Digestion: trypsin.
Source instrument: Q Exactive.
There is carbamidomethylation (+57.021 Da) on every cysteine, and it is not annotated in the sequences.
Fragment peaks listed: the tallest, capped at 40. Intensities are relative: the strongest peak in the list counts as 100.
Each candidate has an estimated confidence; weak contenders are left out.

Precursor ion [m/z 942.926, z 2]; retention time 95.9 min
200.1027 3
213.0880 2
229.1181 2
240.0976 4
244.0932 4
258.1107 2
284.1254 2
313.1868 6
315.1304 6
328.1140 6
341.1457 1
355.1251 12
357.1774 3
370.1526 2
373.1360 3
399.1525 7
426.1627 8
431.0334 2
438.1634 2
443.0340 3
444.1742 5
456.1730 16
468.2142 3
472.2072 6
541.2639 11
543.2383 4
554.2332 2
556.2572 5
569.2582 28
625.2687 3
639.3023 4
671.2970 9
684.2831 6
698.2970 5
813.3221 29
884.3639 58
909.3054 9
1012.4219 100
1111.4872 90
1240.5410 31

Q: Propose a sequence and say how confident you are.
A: DPDAGIDEAQVEQDAQAL
Reliability: 99%

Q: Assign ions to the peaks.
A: 213.0880 b2, 328.1140 b3, 399.1525 b4, 456.1730 b5, 569.2582 b6, 684.2831 b7, 813.3221 b8, 884.3639 b9, 1012.4219 b10, 1111.4872 b11, 1240.5410 b12, 313.1868 y3-H2O, 438.1634 b5-H2O, 541.2639 a6, 200.1027 internal AQ, 229.1181 internal ID, 240.0976 internal EQ-H2O, 244.0932 internal QD, 258.1107 internal EQ, 284.1254 internal PDA, 315.1304 internal QDA, 341.1457 internal PDAG, 355.1251 internal EQD-H2O, 357.1774 internal QVE, 373.1360 internal EQD, 444.1742 internal DEAQ, 472.2072 internal VEQD

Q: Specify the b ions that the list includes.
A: b2, b3, b4, b5, b6, b7, b8, b9, b10, b11 and b12.

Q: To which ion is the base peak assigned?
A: The ion b10 accounts for m/z 1012.4219: the first 10 residues (DPDAGIDEAQ), charge 1+.

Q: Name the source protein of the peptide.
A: Annexin A5 (ANXA5, P08758), residues 162 to 179.

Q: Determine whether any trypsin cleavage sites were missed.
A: Zero missed sites.